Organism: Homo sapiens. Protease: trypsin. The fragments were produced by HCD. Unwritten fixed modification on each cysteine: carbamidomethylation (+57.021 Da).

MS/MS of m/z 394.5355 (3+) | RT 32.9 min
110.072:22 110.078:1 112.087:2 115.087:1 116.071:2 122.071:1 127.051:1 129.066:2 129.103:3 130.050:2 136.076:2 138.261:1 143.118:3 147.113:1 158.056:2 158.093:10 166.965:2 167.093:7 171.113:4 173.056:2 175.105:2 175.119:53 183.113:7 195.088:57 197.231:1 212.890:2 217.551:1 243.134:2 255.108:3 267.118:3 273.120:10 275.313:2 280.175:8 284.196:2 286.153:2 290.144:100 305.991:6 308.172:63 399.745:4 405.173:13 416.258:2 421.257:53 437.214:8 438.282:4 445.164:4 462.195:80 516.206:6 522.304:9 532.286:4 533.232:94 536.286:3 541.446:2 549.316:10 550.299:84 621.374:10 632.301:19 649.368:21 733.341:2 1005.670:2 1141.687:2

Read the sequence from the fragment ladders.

The precursor sits at m/z 394.5355 with charge 3+, so the neutral mass is 1180.585 Da.

Here is the y series, read from the C-terminus and starting from water plus a proton (19.018):
y1 175.119: +156.101 = R
y2 290.144: +115.025 = D
y3 405.173: +115.029 = D
y4 462.195: +57.022 = G
y5 533.232: +71.037 = A
y6 632.301: +99.069 = V
Whole peptide (MH+) minus the last y ion: 549.29 = a stretch that the mass alone does not identify

Take a proton (1.007) as the start and read the b series from the N-terminus:
b2 195.088: +194.081 = a gap (could be G + H, in either order)
b3 308.172: +113.084 = L/I
b4 421.257: +113.085 = L/I
b5 550.299: +129.042 = possibly E
b6 649.368: +99.069 = V

That gives <gap 194.081>LL<gap 129.042>VAGDDR; these steps do not settle the rest. Any L could be I.

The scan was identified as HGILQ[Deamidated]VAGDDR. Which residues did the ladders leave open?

194.081: HG, 194.080 by calculation
129.042: Q[Deamidated], 129.043 by calculation
Whole peptide: calculated 1180.584 Da, measured 1180.585.

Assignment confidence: 99%
Explained peaks:
mz,ion
175.119,y1
290.144,y2
405.173,y3
462.195,y4
533.232,y5
267.118,y5++
632.301,y6
195.088,b2
308.172,b3
421.257,b4
550.299,b5
649.368,b6
158.093,y1-NH3
273.120,y2-NH3
445.164,y4-NH3
516.206,y5-NH3
532.286,b5-H2O
167.093,a2
280.175,a3
522.304,a5
621.374,a6
129.066,AG internal
143.118,GI-CO internal
171.113,GI internal
173.056,GD internal
243.134,LQ[Deamidated] internal
284.196,GIL internal
110.072,immonium H
112.087,immonium R-NH3